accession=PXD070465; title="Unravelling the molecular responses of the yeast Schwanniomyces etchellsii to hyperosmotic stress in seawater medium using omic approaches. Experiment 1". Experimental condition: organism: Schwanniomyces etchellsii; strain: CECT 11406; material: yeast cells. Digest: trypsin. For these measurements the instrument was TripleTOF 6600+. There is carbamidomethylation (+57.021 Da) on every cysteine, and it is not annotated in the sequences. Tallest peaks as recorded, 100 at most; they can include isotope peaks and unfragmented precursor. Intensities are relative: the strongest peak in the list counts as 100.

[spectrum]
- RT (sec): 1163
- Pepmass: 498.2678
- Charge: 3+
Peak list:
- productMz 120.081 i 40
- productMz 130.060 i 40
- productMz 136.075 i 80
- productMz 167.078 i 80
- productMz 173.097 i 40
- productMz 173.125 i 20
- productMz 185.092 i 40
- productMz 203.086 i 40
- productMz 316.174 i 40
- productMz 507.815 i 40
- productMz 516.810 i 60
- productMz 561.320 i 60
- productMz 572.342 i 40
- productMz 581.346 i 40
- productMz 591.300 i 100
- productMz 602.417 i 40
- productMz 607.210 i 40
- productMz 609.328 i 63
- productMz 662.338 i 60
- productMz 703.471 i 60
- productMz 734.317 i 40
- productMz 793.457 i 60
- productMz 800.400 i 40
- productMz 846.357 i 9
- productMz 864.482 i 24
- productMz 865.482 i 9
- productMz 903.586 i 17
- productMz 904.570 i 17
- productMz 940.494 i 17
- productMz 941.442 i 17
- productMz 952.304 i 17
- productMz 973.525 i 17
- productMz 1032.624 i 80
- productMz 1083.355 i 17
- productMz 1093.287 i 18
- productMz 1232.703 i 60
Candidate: EMAEETVTTLIKK
ID confidence: secure
Molecular formula: C64H113N15O23S | Monoisotopic mass: 1491.7854 Da | Mass error: -2.6 ppm | Intensity explained: 29% | Bonds covered: 6 of 12 | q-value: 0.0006 | Measured neutral mass: 1491.782 Da
Fragment ions: 507.815: y_9-H2O 2+, 516.810: y_9 2+, 572.342: y_10-H2O 2+, 581.346: y_10 2+, 602.417: y_5, 703.471: y_6, 903.586: y_8, 1032.624: y_9, 1232.703: y_11